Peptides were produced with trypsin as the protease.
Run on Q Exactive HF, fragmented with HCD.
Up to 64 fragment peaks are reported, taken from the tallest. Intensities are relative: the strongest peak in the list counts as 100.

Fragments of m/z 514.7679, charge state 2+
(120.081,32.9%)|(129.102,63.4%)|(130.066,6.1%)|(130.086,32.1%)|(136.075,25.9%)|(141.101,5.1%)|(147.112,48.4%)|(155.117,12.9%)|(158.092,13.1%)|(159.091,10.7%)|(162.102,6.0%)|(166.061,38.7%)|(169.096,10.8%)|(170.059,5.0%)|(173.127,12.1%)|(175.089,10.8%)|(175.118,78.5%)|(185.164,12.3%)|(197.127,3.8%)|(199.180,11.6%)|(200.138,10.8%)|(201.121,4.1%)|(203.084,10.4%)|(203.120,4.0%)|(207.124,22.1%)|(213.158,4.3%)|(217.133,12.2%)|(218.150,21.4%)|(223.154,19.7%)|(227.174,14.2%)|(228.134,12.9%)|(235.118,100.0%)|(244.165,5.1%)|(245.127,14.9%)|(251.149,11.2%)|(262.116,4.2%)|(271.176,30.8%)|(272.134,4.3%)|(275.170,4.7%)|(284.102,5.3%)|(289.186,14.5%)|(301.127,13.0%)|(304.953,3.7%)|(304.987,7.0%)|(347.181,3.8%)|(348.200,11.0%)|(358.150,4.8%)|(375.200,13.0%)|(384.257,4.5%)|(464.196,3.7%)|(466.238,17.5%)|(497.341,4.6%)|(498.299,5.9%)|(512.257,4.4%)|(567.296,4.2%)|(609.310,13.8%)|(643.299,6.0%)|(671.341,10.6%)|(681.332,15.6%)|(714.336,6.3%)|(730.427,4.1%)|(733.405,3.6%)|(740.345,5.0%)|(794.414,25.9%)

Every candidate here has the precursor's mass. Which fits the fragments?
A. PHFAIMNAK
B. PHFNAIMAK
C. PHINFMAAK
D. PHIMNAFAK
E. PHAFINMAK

C
b and y ions matched: 5 for A, 5 for B, 11 for C, 7 for D and 5 for E.

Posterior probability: 99%
Annotated peaks: 120.081 imm(F) | 129.102 y1-H2O | 130.086 y1-NH3 | 147.112 y1 | 200.138 y2-H2O | 201.121 y2-NH3 | 207.124 a2 | 218.150 y2 | 235.118 b2 | 271.176 y3-H2O | 289.186 y3 | 348.200 b3 | 375.200 internal INF | 464.196 internal NFMA | 466.238 y8++ | 512.257 internal HINF | 567.296 y5 | 609.310 b5 | 681.332 y6 | 740.345 b6 | 794.414 y7